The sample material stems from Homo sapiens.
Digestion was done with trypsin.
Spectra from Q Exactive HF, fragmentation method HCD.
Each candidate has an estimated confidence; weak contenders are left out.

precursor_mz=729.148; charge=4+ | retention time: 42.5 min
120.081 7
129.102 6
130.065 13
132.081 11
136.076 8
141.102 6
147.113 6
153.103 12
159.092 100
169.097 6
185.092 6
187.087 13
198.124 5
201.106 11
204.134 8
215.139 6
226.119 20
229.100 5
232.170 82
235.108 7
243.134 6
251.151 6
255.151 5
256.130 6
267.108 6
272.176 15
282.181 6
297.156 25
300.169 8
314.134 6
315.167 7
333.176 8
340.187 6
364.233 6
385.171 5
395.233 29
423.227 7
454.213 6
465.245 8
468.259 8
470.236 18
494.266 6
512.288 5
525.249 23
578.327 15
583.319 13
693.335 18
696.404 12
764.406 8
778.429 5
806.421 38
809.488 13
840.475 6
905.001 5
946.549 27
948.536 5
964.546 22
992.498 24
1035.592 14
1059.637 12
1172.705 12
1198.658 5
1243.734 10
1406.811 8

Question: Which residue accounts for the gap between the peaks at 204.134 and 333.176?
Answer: The gap equals 129.042 and corresponds to glutamate (E), which has a residue mass of 129.043.

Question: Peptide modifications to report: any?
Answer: No.

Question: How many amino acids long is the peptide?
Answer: 26 residues in total.

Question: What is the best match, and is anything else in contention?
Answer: PMPQAPALWIETTAYALLHLLLHEGK, firm, 99%

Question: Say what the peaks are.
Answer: y1 (147.113), y2 (204.134), y3 (333.176), y4 (470.236), y5 (583.319), y6 (696.404), y7 (809.488), y8 (946.549), y9 (1059.637), y10 (1172.705), y12 (1406.811), y15++ (840.475), y16++ (905.001), b2 (229.100), b4 (454.213), b5 (525.249), b7 (693.335), b8 (806.421), b9 (992.498), y1-H2O (129.102), y3-H2O (315.167), y6-NH3++ (340.187), a2 (201.106), a8 (778.429), internal AP-CO (141.102), internal AP (169.097), internal PQ-CO (198.124), internal IE-CO (215.139), internal PQ (226.119), internal AY (235.108), internal IE (243.134), internal LH (251.151), internal HE (267.108), internal LW-CO (272.176), internal PAL (282.181), internal PQA (297.156), internal LW (300.169), internal LLH (364.233), internal PQAPA (465.245), internal PALW (468.259), internal PQAPAL (578.327), imm(Y) (136.076), imm(W) (159.092)